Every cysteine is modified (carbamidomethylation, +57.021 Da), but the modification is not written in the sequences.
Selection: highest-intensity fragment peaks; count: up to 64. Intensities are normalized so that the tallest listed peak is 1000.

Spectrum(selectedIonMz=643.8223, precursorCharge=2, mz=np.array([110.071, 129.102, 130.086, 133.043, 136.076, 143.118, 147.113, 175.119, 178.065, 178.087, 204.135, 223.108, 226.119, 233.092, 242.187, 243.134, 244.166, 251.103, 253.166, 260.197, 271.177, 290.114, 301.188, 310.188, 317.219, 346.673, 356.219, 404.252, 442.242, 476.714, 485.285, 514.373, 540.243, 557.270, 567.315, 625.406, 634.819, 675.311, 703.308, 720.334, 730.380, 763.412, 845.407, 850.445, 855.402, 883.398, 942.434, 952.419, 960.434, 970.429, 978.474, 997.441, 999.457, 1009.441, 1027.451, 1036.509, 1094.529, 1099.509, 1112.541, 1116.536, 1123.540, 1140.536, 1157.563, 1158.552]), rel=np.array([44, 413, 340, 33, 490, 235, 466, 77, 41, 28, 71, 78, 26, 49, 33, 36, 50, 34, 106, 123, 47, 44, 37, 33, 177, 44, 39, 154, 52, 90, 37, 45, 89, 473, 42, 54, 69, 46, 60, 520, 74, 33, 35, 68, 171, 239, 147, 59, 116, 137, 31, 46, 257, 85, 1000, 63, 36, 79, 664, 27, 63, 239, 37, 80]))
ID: KSFTNYNN[Deamidated]GIK
Estimated probability: 98%
Next best: none in contention
Elemental formula: C57H87N15O19 | Calculated monoisotopic mass: 1285.6303 Da | Precursor error: -0.2 ppm
Fragment annotation:
129.102  y1-H2O
130.086  y1-NH3
136.076  Imm-Y
147.113  y1
242.187  y2-H2O
260.197  y2
317.219  y3
476.714  b8-H2O 2+
634.819  prec-H2O 2+
855.402  b7
942.434  a8
952.419  b8-H2O
970.429  b8
999.457  a9
1009.441  b9-H2O
1027.451  b9
1112.541  a10
1140.536  b10
1158.552  y10

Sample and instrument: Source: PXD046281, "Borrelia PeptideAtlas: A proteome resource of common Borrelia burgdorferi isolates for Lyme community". Sampled organism(s): Borreliella burgdorferi. Recorded for this sample: run type: fraction series; strain: B31-5A4; extract: total proteome, high pH reversed-phase fractionation; fraction: fraction 12.